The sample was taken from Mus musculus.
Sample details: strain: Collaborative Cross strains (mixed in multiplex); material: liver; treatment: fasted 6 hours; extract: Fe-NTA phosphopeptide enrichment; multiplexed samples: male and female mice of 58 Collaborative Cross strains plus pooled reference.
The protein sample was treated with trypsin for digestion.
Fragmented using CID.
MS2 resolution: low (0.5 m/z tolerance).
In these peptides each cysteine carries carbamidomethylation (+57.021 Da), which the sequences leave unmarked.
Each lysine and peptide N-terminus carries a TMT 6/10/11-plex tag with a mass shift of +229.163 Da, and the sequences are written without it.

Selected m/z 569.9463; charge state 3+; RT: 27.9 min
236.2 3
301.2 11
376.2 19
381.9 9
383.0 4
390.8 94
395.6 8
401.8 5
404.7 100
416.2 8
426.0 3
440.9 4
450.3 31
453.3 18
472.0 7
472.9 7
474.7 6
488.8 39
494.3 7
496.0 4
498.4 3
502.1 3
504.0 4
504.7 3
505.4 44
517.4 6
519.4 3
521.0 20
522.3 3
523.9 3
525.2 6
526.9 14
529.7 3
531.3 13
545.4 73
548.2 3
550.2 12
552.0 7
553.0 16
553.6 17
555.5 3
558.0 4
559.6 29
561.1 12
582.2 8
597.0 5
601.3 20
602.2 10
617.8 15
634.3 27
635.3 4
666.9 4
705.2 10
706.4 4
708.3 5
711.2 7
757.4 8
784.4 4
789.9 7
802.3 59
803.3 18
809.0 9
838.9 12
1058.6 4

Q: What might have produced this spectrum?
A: ADEPS[+79.9663]PPAEEK
Reliability: very high, 99%
Could also be: none close

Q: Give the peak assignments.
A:
b6-H3PO4^2 404.7
b3 545.4
y5 802.3
y2 505.4
b8-H3PO4^2 488.8
y6^2 450.3
y3 634.3
y1 376.2
y5 isotope 803.3
b7-H3PO4^2 453.3
b9-H3PO4^2 553.6
b10-H3PO4^2 617.8
b1 301.2
y4 705.2
b2 416.2
y8^2 582.2
b5-H3PO4 711.2
a3 517.4
y5^2 401.8
b10^2 666.9
y3 isotope 635.3
y4 isotope 706.4

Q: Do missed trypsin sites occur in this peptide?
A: The peptide contains none.

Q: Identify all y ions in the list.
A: y1, y2, y3, y4, y5, y6 and y8.